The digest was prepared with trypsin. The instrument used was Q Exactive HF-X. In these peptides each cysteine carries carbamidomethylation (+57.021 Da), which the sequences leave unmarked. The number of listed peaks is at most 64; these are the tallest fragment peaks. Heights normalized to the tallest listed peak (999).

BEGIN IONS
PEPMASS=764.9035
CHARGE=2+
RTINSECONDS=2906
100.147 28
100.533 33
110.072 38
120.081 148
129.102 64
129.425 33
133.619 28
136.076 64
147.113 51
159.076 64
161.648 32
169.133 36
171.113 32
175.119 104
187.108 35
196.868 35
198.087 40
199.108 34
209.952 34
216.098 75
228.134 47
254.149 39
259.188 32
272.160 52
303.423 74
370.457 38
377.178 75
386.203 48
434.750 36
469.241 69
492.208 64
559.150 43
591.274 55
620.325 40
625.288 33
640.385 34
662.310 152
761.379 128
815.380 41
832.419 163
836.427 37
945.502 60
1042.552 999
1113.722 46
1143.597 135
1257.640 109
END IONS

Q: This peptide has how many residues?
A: 15 residues in total.

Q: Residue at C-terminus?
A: Arginine, R.

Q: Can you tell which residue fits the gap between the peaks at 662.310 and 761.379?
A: The gap amounts to 99.069; the matching residue is valine (V) at residue mass 99.068.

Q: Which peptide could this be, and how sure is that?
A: TGLNTPLAVAVDSDR [confident, 99%]

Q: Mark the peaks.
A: y1 (175.12), y3 (377.18), y4 (492.21), y5 (591.27), y6 (662.31), y7 (761.38), y8 (832.42), y9 (945.50), y10 (1042.55), y11 (1143.60), y12 (1257.64), b2 (159.08), b3 (272.16), b4 (386.20), y12-H2O^2 (620.33), b3-H2O (254.15), b5-H2O (469.24), GL internal (171.11), NT-H2O internal (198.09), TP internal (199.11), NT internal (216.10), LN internal (228.13)

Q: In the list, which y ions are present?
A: y1, y3, y4, y5, y6, y7, y8, y9, y10, y11 and y12.